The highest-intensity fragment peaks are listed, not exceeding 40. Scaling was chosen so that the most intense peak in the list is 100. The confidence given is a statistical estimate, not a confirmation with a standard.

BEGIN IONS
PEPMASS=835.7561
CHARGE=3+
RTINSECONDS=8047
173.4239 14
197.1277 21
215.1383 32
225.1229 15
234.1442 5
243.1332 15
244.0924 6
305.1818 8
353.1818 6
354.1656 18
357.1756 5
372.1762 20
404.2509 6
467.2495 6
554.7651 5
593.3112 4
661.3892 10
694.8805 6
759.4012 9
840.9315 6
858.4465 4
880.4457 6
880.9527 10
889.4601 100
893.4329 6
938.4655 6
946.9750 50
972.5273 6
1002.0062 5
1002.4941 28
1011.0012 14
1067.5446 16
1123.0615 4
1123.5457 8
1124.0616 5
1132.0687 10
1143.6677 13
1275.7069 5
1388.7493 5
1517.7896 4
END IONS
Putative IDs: {"EIELQDPYENMGAQLIKEVASK": 0.99}
Mods: none
Molecular formula: C109H177N27O38S
Calculated mass: 2504.2469 Da
Precursor mass error: -0.2 ppm
Matched intensity: 85%
Bond coverage: 13 of 21
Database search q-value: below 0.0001
Protein: Chaperonin GroEL (groL, A0ABV1DBK4)
Position in protein: 58-79
Protein's organism: Enterocloster hominis
Peaks accounted for: a2 = 215.1383, b2-H2O = 225.1229, y2 = 234.1442, b2 = 243.1332, internal-QD = 244.0924, y3 = 305.1818, b3-H2O = 354.1656, internal-LQD = 357.1756, b3 = 372.1762, y4 = 404.2509, b4-H2O = 467.2495, y6 = 661.3892, y13++ = 694.8805, y14++ = 759.4012, y15++ = 840.9315, y16-H2O++ = 880.4457, y16-NH3++ = 880.9527, y16++ = 889.4601, y17-NH3++ = 938.4655, y17++ = 946.9750, y18-H2O++ = 1002.0062, y18-NH3++ = 1002.4941, y18++ = 1011.0012, y19++ = 1067.5446, y20-H2O++ = 1123.0615, y20-NH3++ = 1123.5457, y20++ = 1132.0687, y11 = 1143.6677, y13 = 1388.7493, y14 = 1517.7896

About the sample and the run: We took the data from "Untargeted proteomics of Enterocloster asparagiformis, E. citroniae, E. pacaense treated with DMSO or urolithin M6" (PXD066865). Sample conditions: material: cell lysate; treatment: vehicle (DMSO); time: 4 h. Protease for the digest: trypsin. The mass spectrometer used for acquisition was Orbitrap Fusion.